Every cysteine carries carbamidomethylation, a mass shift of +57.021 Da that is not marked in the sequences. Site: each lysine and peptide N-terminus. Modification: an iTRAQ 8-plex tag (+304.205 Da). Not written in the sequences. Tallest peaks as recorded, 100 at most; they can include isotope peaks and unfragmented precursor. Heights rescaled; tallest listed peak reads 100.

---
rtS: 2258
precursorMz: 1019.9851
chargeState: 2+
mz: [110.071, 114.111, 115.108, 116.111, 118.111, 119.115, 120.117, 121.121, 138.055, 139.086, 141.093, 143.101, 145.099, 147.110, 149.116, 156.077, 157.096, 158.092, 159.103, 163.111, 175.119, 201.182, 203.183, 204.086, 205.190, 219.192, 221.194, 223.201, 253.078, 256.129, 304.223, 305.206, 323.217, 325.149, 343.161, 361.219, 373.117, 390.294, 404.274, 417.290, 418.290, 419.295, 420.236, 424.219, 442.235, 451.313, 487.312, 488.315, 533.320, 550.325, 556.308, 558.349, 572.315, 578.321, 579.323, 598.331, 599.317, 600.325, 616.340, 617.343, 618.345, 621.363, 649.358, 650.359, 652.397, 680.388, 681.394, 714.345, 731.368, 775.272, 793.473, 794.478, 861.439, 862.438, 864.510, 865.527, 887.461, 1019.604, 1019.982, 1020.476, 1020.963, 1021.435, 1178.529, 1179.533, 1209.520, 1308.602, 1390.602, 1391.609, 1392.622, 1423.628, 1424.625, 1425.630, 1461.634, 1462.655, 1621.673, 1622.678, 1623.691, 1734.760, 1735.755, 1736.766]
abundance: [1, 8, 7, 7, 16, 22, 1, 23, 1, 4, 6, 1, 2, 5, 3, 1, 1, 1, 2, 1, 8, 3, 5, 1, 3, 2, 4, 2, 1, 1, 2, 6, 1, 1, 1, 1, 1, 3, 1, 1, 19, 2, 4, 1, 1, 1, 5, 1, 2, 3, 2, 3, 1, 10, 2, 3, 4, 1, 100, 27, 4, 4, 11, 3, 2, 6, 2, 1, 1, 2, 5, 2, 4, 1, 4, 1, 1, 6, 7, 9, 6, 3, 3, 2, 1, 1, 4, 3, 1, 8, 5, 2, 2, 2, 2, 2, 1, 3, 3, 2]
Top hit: LCAPDCMGVDPGTSVR
Certainty: 99%
Modified residues: only the fixed ones; Precursor error: -1.6 ppm; Matched intensity: 73%; Bond coverage: 10 of 15; Protein match: Chitin-binding type-2 domain-containing protein (C7M84_008580, A0A3R7PPG5); Residues: 22-37; Observed mass: 2037.956 Da; Termini: one end was not made by the enzyme; Order not shown by the fragments: P4-D5, C6-M7, P11-T13, S14-V15
Identified fragments: 616.340 (y6), 617.343 (y6 isotope), 121.121 (tag reporter), 119.115 (tag reporter), 418.290 (b1), 118.111 (tag reporter), 649.358 (b3), 578.321 (b2), 1020.476 (precursor++ isotope), 1423.628 (b10), 175.119 (y1), 114.111 (tag reporter), 116.111 (tag reporter), 1019.982 (precursor++), 115.108 (tag reporter), 1424.625 (b10 isotope), 618.345 (y6 2nd isotope), 1390.602 (y13), 621.363 (a3), 861.439 (b5), 599.317 (y6-NH3), 390.294 (a1), 550.325 (a2), 1178.529 (y11), 598.331 (y6-H2O), 1391.609 (y13 isotope), 650.359 (b3 isotope), 1425.630 (b10 2nd isotope), 1621.673 (y15), 419.295 (b1 isotope), 579.323 (b2 isotope), 1461.634 (y14), 1179.533 (y11 isotope), 1622.678 (y15 isotope), 887.461 (y9), 600.325 (y6-NH3 isotope), 157.096 (int(GV)), 373.117 (int(PDC)), 361.219 (y3), 120.117 (tag reporter), 1392.622 (y13 2nd isotope), 1209.520 (b8), 1623.691 (y15 2nd isotope), 862.438 (b5 isotope), 158.092 (y1-NH3), 256.129 (int(PGT)), 343.161 (int(PGTS)), 731.368 (y7), 1308.602 (b9), 714.345 (y7-NH3)

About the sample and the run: The sample originates from Penaeus vannamei. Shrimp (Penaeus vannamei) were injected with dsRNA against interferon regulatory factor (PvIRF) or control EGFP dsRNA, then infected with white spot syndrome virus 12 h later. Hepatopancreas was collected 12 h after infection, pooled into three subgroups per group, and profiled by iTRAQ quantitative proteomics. Conditions of this sample: material: hepatopancreas; treatment: white spot syndrome virus infection; time: 12 h post infection. Protein cleavage by trypsin. Measurements were performed with Q Exactive HF as the instrument.